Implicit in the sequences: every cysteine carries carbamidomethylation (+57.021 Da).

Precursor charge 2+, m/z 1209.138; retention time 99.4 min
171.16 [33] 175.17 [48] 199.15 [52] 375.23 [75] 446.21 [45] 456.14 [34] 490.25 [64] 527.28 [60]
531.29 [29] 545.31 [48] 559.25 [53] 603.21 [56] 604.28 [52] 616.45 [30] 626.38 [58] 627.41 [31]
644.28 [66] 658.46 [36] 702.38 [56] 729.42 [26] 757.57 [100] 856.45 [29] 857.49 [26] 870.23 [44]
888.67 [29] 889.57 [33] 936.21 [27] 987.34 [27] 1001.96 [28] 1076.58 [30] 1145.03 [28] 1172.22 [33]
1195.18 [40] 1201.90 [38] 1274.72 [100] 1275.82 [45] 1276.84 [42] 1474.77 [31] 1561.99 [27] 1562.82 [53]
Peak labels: 1274.72 -> y12, 757.57 -> b8, 375.23 -> y3, 644.28 -> b7, 490.25 -> y4, 626.38 -> b7-H2O, 702.38 -> y6, 603.21 -> y5, 199.15 -> b2, 175.17 -> y1, 1275.82 -> y12 iso1, 456.14 -> b5, 171.16 -> a2, 1474.77 -> y14, 627.41 -> b7-H2O iso1, 888.67 -> y8, 856.45 -> b9, 1561.99 -> y15, 729.42 -> a8
Interpretation: VVISGMGIVSSIGNNTGEVLDSLR (prob. 99%)
Modifications: none; Molecular formula: C102H177N29O36S; Calculated monoisotopic mass: 2416.2632 Da; Intensity explained: 54%; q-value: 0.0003; Neutral mass: 2416.261 Da; Order not fixed by the main ion series: I3-G5, M6-G7, S11-I12, G13-T16, G17-E18, S22-L23

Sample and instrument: Taxonomy: Methylorubrum extorquens PA1. Sample conditions: strain: PA1; material: bacterial cells. Protein digestion was performed with trypsin. Mass spectrometer Orbitrap Fusion, fragmentation HCD. Fragment masses are of low resolution, good to about 0.5 m/z.